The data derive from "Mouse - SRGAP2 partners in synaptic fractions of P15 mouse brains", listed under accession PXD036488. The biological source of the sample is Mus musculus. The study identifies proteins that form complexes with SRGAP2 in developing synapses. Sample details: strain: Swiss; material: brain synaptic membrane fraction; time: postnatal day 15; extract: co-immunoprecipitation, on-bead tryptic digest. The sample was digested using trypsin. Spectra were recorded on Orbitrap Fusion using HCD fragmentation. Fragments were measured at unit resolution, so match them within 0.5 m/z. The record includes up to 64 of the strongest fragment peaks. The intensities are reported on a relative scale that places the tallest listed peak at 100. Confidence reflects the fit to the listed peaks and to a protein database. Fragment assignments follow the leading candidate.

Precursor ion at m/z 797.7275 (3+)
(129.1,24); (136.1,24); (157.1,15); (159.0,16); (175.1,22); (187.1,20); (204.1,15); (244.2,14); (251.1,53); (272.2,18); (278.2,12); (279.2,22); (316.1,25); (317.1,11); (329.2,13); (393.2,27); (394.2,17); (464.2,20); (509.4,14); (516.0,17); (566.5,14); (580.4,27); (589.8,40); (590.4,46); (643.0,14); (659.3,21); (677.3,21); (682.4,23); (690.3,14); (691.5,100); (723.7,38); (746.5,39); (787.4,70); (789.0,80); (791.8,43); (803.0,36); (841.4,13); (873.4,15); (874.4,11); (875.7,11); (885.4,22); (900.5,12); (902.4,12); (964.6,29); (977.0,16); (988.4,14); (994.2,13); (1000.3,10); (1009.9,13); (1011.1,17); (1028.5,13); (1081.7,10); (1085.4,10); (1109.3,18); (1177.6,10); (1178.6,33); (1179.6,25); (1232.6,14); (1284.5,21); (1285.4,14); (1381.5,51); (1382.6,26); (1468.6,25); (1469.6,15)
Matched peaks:
157.1 y1-H2O
159.0 Imm-W
175.1 y1
244.2 b2
516.0 b8^2
580.4 b9^2
682.4 b11^2
690.3 y6
787.4 y7
791.8 p-H2O^3
803.0 b13^2
873.4 a7
900.5 y8
994.2 b17^2
1028.5 y9
1109.3 b19^2
1232.6 y11
Candidate sequences: {"GWRREESEEGFQIPATITER": "99%"}
Modified residues: none
Bond coverage: 9 of 19
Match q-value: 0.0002
Protein match: Serine/threonine-protein kinase DCLK1 (Dclk1, Q9JLM8)
Measured neutral mass: 2390.161 Da
Residues whose order the peaks leave open: G1-W2, R3-E8, G10-F11, A15-I17, T18-E19